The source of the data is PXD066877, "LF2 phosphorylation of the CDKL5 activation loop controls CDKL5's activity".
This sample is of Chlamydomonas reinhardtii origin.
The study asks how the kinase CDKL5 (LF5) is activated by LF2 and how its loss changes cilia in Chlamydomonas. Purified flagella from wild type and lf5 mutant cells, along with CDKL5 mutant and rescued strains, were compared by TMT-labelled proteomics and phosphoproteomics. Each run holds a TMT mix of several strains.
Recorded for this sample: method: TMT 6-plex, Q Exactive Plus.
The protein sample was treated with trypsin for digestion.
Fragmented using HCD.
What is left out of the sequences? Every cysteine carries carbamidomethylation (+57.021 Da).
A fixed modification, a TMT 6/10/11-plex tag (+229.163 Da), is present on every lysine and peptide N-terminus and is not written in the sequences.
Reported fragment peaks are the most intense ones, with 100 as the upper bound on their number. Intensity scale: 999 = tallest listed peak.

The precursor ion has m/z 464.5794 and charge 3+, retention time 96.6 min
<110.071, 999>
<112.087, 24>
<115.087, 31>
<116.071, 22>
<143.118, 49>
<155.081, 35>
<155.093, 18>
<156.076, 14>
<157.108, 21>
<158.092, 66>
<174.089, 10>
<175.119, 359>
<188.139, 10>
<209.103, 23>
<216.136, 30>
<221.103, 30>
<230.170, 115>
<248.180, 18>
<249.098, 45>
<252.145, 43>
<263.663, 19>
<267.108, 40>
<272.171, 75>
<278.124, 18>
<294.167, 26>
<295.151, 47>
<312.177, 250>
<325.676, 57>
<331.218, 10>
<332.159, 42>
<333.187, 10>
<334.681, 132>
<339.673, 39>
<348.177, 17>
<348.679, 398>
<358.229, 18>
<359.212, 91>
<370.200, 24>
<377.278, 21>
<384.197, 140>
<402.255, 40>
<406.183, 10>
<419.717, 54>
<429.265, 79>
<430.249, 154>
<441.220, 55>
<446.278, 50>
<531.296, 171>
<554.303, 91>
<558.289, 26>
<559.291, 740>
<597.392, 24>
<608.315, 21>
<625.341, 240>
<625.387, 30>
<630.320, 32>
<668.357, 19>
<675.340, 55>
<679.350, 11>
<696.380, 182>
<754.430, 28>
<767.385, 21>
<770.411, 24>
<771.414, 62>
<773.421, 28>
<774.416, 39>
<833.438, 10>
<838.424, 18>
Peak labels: 110.07 = immonium H | 112.09 = immonium R-NH3 | 157.11 = y1-H2O | 158.09 = y1-NH3 | 175.12 = y1 | 209.10 = internal HA | 230.17 = cleaved tag | 249.10 = internal EH-H2O | 267.11 = internal EH | 294.17 = y2-H2O | 295.15 = y2-NH3 | 312.18 = y2 | 331.22 = a1 | 339.67 = b4-H2O++ | 348.68 = b4++ | 359.21 = b1 | 384.20 = b5++ | 402.26 = a2 | 419.72 = b6++ | 430.25 = b2 | 441.22 = y3 | 531.30 = a3 | 554.30 = y4 | 559.29 = b3 | 608.32 = y5-NH3 | 625.34 = y5 | 679.35 = y6-NH3 | 696.38 = y6 | 767.39 = b5 | 833.44 = y7 | 838.42 = b6
Putative IDs:
1. EAEHAALEHR	99%
Mods: only the fixed ones; Chemical formula: C56[13C]4H95N18[15N]O19; Theoretical neutral mass: 1390.7156 Da; Intensity explained: 78%; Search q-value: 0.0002; Taxon: Chlamydomonas reinhardtii; Observed mass: 1390.716 Da; Stretches of unproven order: none